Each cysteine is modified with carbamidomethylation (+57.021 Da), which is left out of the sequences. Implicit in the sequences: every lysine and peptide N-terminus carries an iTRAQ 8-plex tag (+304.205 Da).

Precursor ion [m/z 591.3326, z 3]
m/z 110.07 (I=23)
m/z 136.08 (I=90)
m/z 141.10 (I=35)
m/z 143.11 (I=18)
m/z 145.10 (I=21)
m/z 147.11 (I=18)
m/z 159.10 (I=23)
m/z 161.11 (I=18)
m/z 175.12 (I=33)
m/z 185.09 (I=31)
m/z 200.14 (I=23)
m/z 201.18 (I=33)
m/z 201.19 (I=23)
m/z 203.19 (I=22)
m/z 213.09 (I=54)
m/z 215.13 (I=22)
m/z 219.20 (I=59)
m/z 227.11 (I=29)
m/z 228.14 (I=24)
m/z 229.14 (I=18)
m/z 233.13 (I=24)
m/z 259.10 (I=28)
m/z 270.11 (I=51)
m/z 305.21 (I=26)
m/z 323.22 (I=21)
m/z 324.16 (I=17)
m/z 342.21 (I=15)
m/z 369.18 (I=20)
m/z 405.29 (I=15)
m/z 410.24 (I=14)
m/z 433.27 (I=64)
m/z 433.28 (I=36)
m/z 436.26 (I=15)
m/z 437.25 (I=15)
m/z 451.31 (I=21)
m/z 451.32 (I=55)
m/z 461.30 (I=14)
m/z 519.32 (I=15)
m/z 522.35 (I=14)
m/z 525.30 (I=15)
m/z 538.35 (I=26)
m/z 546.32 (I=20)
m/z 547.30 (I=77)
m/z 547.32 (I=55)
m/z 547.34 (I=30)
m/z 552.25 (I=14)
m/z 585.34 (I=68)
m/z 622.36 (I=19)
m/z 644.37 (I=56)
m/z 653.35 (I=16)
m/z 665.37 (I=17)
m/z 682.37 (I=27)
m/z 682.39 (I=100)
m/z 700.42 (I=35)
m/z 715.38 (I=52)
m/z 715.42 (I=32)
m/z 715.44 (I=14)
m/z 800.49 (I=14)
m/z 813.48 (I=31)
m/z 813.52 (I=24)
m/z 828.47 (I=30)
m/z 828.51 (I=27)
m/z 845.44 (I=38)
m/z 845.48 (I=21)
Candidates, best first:
1. QNPALVYPPELAR (prob. 99%)
Share of listed intensity explained: 30%; Backbone bonds with an ion: 8 of 12; Measured neutral mass: 1770.976 Da
Fragment matches: imm Y = 136.08, y1 = 175.12, y3-NH3 = 342.21, b1 = 433.27, a2 = 519.32, b2 = 547.32, y5 = 585.34, b3 = 644.37, y6-NH3 = 665.37, y6 = 682.39, b4 = 715.42, y7 = 845.44

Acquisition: Organism(s): Arachis hypogaea. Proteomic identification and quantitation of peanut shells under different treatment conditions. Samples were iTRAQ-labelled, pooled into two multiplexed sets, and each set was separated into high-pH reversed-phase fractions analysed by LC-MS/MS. Experimental condition: run type: fraction series; material: shell; extract: high-pH reversed-phase peptide fraction; itraq channels: mixed treatment conditions. Proteolytic enzyme: trypsin. Instrument = TripleTOF 5600.